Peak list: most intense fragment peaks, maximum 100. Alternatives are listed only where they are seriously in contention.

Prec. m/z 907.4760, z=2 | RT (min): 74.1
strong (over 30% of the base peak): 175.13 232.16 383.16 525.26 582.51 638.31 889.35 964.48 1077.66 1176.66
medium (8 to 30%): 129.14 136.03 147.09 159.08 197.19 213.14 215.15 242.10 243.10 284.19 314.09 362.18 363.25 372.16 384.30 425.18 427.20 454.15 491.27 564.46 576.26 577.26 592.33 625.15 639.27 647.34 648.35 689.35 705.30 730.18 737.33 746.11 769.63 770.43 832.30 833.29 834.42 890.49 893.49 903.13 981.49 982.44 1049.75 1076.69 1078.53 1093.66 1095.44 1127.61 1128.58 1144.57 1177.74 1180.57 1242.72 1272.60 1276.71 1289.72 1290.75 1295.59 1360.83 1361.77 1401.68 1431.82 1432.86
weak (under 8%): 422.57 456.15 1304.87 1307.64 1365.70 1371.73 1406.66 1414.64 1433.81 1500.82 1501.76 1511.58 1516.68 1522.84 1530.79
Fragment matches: 175.13 = y1 +R, 232.16 = y2 +G, 383.16 = y3 +C[Trioxidation], 454.15 = y4 +A, 525.26 = y5 +A, 638.31 = y6 +L, 737.33 = y7 +V, 730.18 = y14 2+, 427.20 = b4, 893.49 = b8, 964.48 = b9 +A, 1077.66 = b10 +I, 1176.66 = b11 +V, 1289.72 = b12 +L, 1360.83 = b13 +A, 1431.82 = b14 +A, 215.15 = y2-NH3, 384.30 = y3 isotope, 639.27 = y6 isotope, 1078.53 = b10 isotope, 1177.74 = b11 isotope, 1290.75 = b12 isotope, 1361.77 = b13 isotope, 1432.86 = b14 isotope
Peptide call: LIEALSHEAIVLAAC[Trioxidation]GR
P(correct): 0.90
PTMs: trioxidation on C15 | Elemental formula: C77H132N22O26S | Backbone bonds with an ion: 11 of 16 | Source protein: Protein RCC2 (Rcc2, Q8BK67) | Residues: 193-209 | Neutral mass: 1812.937 Da | Order taken from the database: L1-E3, L5-E8

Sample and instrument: Species: Mus musculus. Sample details: strain: TX1072 female embryonic stem cell line or derived clone; material: embryonic stem cell nuclear extract; extract: anti-FLAG immunoprecipitation, on-bead digest. Protease used: trypsin. Setup: Orbitrap Fusion, HCD. The fragment scans are low resolution (about ±0.5 m/z).